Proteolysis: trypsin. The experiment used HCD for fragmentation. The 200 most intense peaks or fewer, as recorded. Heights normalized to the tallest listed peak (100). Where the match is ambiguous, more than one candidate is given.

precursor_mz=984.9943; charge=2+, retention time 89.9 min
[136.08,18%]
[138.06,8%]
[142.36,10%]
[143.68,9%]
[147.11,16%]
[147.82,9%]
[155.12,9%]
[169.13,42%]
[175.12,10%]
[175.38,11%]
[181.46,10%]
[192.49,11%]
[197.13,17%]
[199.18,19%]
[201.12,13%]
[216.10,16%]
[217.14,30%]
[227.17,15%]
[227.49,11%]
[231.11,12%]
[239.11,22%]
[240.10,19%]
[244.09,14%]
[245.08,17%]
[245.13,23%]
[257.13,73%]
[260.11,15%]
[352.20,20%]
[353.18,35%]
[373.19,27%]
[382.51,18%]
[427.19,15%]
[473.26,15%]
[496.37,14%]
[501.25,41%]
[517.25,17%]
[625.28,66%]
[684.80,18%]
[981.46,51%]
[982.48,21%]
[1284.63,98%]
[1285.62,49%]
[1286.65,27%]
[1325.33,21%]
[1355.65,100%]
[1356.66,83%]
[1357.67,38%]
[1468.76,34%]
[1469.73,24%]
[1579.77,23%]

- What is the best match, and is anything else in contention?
  LMQQIAGFVNEISDEFK, probability 0.99

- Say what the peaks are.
  y1 (147.11), y5 (625.28), y8 (981.46), y11 (1284.63), y12 (1355.65), y13 (1468.76), b2 (245.13), b3 (373.19), b4 (501.25), y14-17 (1579.77), a2 (217.14), a4 (473.26), int IS (201.12), int NE-28 (216.10), int NE (244.09), int DE (245.08), int QQ (257.13), int MQ (260.11), y12 isotope (1356.66), y12 2nd isotope (1357.67)

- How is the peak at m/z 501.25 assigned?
  That peak, m/z 501.25, is b4: the first 4 residues (LMQQ), charge 1+.

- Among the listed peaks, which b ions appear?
  b2, b3 and b4.

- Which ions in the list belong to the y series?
  y1, y5, y8, y11, y12 and y13.

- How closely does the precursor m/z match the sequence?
  The mass error is +4.0 ppm, as the calculated m/z is 984.9904.